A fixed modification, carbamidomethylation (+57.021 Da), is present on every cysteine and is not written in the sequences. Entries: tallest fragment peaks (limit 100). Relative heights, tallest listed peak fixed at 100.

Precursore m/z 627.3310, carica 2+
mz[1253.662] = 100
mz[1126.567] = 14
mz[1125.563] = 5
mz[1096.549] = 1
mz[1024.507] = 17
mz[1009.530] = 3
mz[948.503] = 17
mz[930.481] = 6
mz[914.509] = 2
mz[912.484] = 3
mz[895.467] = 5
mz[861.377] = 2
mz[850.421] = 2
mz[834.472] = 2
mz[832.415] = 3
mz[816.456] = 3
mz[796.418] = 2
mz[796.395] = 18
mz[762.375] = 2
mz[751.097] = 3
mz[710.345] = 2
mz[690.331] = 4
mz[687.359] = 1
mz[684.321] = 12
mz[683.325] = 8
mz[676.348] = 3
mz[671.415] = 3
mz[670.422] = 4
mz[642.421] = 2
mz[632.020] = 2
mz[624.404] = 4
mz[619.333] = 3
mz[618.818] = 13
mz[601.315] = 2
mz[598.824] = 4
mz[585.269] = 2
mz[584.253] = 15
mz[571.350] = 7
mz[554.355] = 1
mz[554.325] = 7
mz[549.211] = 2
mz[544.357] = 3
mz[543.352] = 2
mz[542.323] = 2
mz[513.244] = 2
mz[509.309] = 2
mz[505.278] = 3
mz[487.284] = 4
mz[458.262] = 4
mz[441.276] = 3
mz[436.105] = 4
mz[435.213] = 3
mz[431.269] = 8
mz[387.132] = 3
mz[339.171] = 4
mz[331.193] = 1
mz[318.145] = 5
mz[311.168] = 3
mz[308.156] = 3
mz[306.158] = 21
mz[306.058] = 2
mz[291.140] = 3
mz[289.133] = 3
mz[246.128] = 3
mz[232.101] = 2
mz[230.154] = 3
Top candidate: KTEVIVYDMR - firm, 99%
Modifications: none
Monoisotopic mass: 1252.6486 Da
Precursor mass error: -0.9 ppm
Share of listed intensity explained: 64%
Bonds covered: 7 of 9
Source protein: Arginase (arcB, P0A2Y1)
Stretches of unproven order: Y7-D8, M9-R10
Assigned peaks: 306.16 [y2] | 584.25 [y4] | 683.33 [y5] | 796.40 [y6] | 895.47 [y7] | 1024.51 [y8] | 1125.56 [y9] | 230.15 [b2] | 458.26 [b4] | 571.35 [b5] | 670.42 [b6] | 948.50 [b8] | 289.13 [y2-NH3] | 554.33 [b5-NH3] | 816.46 [b7-NH3] | 930.48 [b8-H2O] | 331.19 [a3] | 543.35 [a5] | 642.42 [a6] | 618.82 [p-NH3++] | 1253.66 [p]

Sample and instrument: The sample material stems from Brucella abortus. Sample details: material: cell lysate; extract: Strep-tag affinity pull-down of MpcA (MagStrep XT beads). The digestion used trypsin. Which instrument? timsTOF Pro.